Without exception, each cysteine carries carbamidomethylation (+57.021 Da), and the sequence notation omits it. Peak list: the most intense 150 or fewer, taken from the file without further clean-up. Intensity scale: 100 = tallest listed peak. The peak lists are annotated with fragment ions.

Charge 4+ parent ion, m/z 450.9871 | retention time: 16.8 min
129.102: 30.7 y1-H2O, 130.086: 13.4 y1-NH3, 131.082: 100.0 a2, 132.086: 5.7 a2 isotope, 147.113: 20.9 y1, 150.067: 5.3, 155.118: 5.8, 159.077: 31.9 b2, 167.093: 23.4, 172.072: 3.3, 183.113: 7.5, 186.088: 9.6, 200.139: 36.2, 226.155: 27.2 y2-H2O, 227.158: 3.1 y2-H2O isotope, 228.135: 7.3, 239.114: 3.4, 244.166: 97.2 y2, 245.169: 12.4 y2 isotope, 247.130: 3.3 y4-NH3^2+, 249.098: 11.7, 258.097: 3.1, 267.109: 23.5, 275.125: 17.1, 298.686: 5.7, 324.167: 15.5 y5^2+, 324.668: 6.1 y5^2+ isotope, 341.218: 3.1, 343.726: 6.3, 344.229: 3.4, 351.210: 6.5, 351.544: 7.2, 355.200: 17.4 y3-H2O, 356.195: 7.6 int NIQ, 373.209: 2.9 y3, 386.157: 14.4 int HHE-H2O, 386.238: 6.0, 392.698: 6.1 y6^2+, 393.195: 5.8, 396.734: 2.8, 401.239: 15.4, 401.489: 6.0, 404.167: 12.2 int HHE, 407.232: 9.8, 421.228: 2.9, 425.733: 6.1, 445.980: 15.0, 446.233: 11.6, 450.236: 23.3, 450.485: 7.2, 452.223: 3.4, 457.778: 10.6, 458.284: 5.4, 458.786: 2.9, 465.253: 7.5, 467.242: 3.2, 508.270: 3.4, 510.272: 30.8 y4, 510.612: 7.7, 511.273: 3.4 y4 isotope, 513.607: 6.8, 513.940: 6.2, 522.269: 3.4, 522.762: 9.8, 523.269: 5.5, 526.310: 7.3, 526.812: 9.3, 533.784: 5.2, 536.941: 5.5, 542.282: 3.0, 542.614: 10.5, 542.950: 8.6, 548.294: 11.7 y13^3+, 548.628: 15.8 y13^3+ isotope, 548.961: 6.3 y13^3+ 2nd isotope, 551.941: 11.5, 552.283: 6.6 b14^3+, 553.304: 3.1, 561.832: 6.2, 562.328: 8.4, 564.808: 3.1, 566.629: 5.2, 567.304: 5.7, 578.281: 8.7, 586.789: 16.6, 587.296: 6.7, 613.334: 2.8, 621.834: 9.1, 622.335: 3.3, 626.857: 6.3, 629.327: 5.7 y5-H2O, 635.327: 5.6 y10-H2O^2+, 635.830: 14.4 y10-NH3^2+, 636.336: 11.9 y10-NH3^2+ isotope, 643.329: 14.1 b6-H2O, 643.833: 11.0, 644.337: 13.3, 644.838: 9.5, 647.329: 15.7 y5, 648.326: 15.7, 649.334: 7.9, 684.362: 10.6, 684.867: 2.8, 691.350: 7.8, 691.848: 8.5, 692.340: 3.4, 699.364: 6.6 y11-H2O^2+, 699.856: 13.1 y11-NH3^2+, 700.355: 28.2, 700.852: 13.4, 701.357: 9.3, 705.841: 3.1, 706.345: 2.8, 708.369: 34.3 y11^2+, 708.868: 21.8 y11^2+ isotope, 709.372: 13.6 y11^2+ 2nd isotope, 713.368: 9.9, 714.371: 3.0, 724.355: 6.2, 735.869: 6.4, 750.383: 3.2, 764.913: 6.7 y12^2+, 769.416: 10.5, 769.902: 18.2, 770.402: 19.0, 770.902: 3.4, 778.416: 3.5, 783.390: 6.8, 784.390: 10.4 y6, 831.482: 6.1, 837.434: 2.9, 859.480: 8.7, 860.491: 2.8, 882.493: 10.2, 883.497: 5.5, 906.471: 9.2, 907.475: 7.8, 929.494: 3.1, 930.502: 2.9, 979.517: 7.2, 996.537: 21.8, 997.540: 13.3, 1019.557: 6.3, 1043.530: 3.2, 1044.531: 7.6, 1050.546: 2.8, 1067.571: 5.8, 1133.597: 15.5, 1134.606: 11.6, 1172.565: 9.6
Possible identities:
1) SANIQFRTVHHHEPK [99%]
PTMs: none
Formula: C79H121N27O22
Precursor mass error: +0.7 ppm
Bonds covered: 9 of 14
From protein: AT-rich interactive domain-containing protein 4A (ARID4A, P29374)
Residues the ladder does not order: S1-A2, Q5-V9

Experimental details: In terms of species, the sample is from Homo sapiens. Cleaved with trypsin. Fragmentation method: HCD.